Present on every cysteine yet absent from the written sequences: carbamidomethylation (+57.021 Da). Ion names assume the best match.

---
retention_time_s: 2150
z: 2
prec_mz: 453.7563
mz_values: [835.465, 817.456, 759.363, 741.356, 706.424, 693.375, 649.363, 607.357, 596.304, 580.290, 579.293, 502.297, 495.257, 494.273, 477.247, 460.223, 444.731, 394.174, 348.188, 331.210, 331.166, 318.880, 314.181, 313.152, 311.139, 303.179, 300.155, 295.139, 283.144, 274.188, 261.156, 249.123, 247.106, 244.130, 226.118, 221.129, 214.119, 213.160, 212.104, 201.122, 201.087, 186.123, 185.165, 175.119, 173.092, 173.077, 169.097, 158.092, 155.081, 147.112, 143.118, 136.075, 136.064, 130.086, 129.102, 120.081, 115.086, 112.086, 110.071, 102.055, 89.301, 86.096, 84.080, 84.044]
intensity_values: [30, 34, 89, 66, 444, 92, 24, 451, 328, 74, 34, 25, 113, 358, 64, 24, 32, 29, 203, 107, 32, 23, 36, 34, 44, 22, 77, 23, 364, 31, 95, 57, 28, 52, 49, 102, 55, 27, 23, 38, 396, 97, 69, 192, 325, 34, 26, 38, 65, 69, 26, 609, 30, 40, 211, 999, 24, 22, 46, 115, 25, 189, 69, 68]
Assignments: [(136.075, "Y immonium"), (607.357, "y5"), (706.424, "y6"), (201.087, "b2"), (494.273, "y4"), (173.092, "a2"), (175.119, "y1"), (86.096, "L/I immonium"), (102.055, "E immonium"), (331.210, "y3"), (300.155, "b3"), (185.165, "int(VL-CO)"), (84.044, "E-H2O immonium"), (477.247, "y4-NH3"), (158.092, "y1-NH3"), (314.181, "y3-NH3"), (817.456, "y7-H2O"), (274.188, "y2"), (835.465, "y7"), (213.160, "int(VL)"), (112.086, "R-NH3 immonium")]
Interpretation: AEVLYGVR
How sure: 0.99
Runners-up: none
Formula: C41H67N11O12 | Calculated monoisotopic mass: 905.4971 Da | Mass error: +1.1 ppm | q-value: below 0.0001 | Precursor neutral mass: 905.498 Da
Further peaks fit a co-eluting peptide: FYTFSNK [z=2] - y1 147.112, y2 261.156, b2 311.139, y3 348.188, y4 495.257, y5 596.304, y6 759.363

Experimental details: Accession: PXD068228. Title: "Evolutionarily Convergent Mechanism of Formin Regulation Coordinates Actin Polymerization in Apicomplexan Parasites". The sample was sourced from Toxoplasma gondii ME49. Experimental condition: strain: ME49; extract: in-gel tryptic digest. Cleaved with trypsin. The instrument used was Orbitrap Eclipse.